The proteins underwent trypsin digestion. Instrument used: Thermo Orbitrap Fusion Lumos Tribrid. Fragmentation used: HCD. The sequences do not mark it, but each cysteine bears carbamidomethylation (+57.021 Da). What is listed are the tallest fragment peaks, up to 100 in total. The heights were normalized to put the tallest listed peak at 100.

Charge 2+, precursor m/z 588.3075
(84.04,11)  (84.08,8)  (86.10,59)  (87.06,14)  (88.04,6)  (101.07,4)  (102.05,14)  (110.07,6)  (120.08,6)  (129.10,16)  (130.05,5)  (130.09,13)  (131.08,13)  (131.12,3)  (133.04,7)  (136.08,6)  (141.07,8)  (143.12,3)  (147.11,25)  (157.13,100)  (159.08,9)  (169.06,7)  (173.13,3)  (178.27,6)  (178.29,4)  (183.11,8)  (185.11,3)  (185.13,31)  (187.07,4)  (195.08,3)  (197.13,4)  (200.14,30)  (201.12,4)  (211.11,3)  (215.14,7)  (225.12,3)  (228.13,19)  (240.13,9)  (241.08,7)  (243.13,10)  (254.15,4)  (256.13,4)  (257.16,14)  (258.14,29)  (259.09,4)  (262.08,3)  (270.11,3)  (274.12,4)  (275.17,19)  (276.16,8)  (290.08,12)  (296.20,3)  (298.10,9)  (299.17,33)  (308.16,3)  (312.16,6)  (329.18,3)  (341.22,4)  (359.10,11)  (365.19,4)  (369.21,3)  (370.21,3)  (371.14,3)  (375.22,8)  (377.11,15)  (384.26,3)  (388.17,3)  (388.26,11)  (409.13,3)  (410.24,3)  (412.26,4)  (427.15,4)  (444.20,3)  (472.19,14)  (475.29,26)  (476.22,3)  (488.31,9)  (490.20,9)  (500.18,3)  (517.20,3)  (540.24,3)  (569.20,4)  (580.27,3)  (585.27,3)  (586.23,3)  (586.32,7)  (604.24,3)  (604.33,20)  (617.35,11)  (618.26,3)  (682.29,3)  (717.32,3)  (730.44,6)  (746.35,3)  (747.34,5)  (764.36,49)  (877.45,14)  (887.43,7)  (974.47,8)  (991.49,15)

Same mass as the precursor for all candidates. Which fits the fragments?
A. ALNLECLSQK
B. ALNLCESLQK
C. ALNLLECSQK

ALNLCESLQK, listed as B. Looking at matched b and y ions, we get 9 for A, 11 for B and 8 for C.

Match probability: 99%
Labelled peaks: Imm-E-H2O (84.04), Imm-K-NH3 (84.08), Imm-L/I (86.10), Imm-N (87.06), Imm-Q (101.07), Imm-E (102.05), y1-H2O (129.10), y1-NH3 (130.09), Imm-C(cam) (133.04), y1 (147.11), a2 (157.13), int(SL-CO) (173.13), int(SL-H2O) (183.11), b2 (185.13), int(LN-CO) (200.14), int(SL) (201.12), int(LN) (228.13), y2-H2O (257.16), y2-NH3 (258.14), int(CE-CO) (262.08), int(LC) (274.12), y2 (275.17), int(CE) (290.08), b3 (299.17), int(SLQ) (329.18), int(LNL) (341.22), int(CES-H2O) (359.10), int(CES) (377.11), a4 (384.26), y3 (388.26), b4 (412.26), y4 (475.29), int(LCES) (490.20), int(NLCE) (517.20), y5-H2O (586.32), y5 (604.33), y6-H2O (746.35), y6-NH3 (747.34), y6 (764.36), y7 (877.45), y8-NH3 (974.47), y8 (991.49)